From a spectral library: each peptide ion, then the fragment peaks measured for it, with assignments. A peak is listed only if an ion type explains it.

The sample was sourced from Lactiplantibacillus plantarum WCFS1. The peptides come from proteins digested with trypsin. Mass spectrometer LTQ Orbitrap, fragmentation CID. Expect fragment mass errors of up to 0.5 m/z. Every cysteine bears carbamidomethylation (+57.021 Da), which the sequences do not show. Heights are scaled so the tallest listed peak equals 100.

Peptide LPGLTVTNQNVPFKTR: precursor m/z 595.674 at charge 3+
558.1 100% <y15³⁺>
648.5 76% <y5>
703.1 73% <y12²⁺>
787.9 49% <y14²⁺>
652.3 24% <y11²⁺>
836.5 22% <y15²⁺>
602.9 18% <y10²⁺>
569.5 16% <b11²⁺>
324.8 13% <y5²⁺ or y8-H2O³⁺>
581.3 12% <b6>
649.5 12% <y5 13C>
552.6 12% <y9²⁺>
747.5 8% <y6>
682.4 8% <b7>
399.0 6% <b8²⁺>
759.3 6% <y13²⁺>
551.2 6% <y4>
924.4 5% <b9>
Certainty: 99%

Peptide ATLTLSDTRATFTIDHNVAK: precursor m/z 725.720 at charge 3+
838.7 100% <y15²⁺>
895.2 53% <y16²⁺>
945.7 47% <y17²⁺>
702.4 39% <b7>
668.4 33% <y18³⁺>
1015.2 31% <b19²⁺>
683.2 22% <y6>
795.4 18% <y14²⁺ or b15-H2O²⁺>
1001.9 17% <y18²⁺>
929.9 17% <b17²⁺>
690.2 15% <b13²⁺>
566.3 14% <b11²⁺>
737.9 12% <y13²⁺ or b14-H2O²⁺>
959.6 6% <b9>
Certainty: 99%

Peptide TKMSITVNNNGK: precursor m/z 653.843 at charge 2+
645.1 100% <precursor-H2O²⁺>
1077.5 57% <y10>
746.2 55% <y7>
946.4 39% <y9>
644.2 24% <b6-H2O>
361.2 23% <b3>
561.2 18% <b5>
546.3 18% <y5>
1078.5 12% <y10 13C>
761.4 12% <b7>
230.1 10% <b2>
947.4 9% <y9 13C>
928.4 9% <y9-H2O>
529.3 9% <y5-NH3>
543.3 7% <b5-H2O>
448.1 6% <b4>
729.3 6% <y7-NH3>
1060.4 5% <y10-NH3>
432.2 5% <y4>
562.1 4% <b5 13C>
Certainty: 99%

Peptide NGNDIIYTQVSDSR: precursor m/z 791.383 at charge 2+
955.5 100% <y8>
1068.5 70% <y9>
782.6 36% <precursor-H2O²⁺>
563.2 23% <y5>
464.3 18% <y4>
691.3 18% <y6>
774.2 17% <y7-H2O>
610.1 16% <b6-NH3>
262.1 16% <y2>
773.3 15% <b7-NH3>
1118.5 15% <b10>
1181.4 14% <y10>
956.5 14% <y8 13C>
497.1 13% <b5-NH3>
627.4 12% <b6>
1069.5 12% <y9 13C>
1320.4 9% <b12>
496.2 8% <b5-H2O>
400.9 8% <b4>
1205.4 8% <b11>
1296.6 7% <y11>
377.2 7% <y3>
609.3 7% <b6-H2O>
937.4 7% <y8-H2O>
1100.4 6% <b10-H2O>
514.3 6% <b5>
873.5 5% <b8-H2O>
1019.5 5% <b9>
891.4 4% <b8>
384.2 4% <b4-NH3>
1321.5 4% <b12 13C>
611.2 3% <b6-NH3 13C>
1188.4 3% <b11-NH3>
1164.5 3% <y10-NH3>
Certainty: 99%